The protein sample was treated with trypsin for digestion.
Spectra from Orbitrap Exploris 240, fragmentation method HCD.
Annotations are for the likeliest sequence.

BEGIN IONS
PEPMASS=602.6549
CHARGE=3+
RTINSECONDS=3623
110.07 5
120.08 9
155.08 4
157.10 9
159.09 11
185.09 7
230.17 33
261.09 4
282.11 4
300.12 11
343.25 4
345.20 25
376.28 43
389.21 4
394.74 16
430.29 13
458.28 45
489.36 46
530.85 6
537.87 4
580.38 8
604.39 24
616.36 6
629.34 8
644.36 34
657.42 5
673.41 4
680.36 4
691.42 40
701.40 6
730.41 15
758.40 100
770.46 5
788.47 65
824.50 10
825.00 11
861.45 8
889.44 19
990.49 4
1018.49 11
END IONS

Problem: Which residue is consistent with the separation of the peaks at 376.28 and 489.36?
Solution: The residue mass of leucine or isoleucine (L/I) is 113.08, which matches the gap of 113.08.

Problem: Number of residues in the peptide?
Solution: The peptide is 11 residues long.

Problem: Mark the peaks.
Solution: y1 (376.28), y2 (489.36), y3 (604.39), y4 (691.42), y5 (788.47), y5(2+) (394.74), b1 (345.20), b2 (458.28), b3 (644.36), b4 (758.40), b5 (889.44), b6 (1018.49), y4-H2O (673.41), y5-H2O (770.46), a2 (430.29), a3 (616.36), a4 (730.41), a5 (861.45), a6 (990.49), int(PS-CO) (157.10), int(PS) (185.09), int(ME) (261.09), int(PSD-H2O) (282.11), int(PSD) (300.12), W immonium (159.09), tag ion (230.17)

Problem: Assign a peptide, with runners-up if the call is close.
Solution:
1. (+229.16)-DIWNMEPSDLK(+229.16) [firm, 99%]

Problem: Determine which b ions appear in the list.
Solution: b1, b2, b3, b4, b5 and b6.